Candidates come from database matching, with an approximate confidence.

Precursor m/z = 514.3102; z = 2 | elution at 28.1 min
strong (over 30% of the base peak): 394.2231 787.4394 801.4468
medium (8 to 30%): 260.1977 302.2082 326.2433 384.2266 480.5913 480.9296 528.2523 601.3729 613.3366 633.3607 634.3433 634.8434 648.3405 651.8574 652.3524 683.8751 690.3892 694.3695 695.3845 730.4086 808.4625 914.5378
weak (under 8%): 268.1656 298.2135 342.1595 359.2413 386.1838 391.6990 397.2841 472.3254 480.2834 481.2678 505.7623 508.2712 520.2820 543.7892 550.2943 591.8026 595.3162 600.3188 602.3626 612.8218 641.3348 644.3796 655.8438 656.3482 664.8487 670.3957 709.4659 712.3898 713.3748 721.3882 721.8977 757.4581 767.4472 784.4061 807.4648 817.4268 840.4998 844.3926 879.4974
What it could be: {"LLAEELLAR": "very high, 99%"}
Modified residues: none; Chemical formula: C46H82N12O14; Mass error: -1.5 ppm; Intensity explained: 26%; Bonds covered: 6 of 8; Organism: Myxococcus xanthus; Neutral mass: 1026.606 Da; Stretches of unproven order: L7-R9
Peak assignments: 801.4468 [y(7)] | 730.4086 [y(6)] | 601.3729 [y(5)] | 914.5378 [y(8)] | 713.3748 [y(6)-NH3] | 472.3254 [y(4)] | 712.3898 [y(6)-H2O] | 298.2135 [b(3)] | 359.2413 [y(3)]
Further peaks fit a co-eluting peptide: EIPGLMELK, 2+, precursor 515.29. Ions: 260.1977 [y(2)] | 520.2820 [y(4)] | 641.3348 [b(6)] | 690.3892 [y(6)] | 787.4394 [y(7)]

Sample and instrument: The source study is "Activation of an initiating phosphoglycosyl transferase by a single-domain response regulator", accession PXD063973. organism=Myxococcus xanthus DK 1622. The sample was digested using trypsin. For these measurements the instrument was Orbitrap Exploris 480 and fragmentation was done by HCD.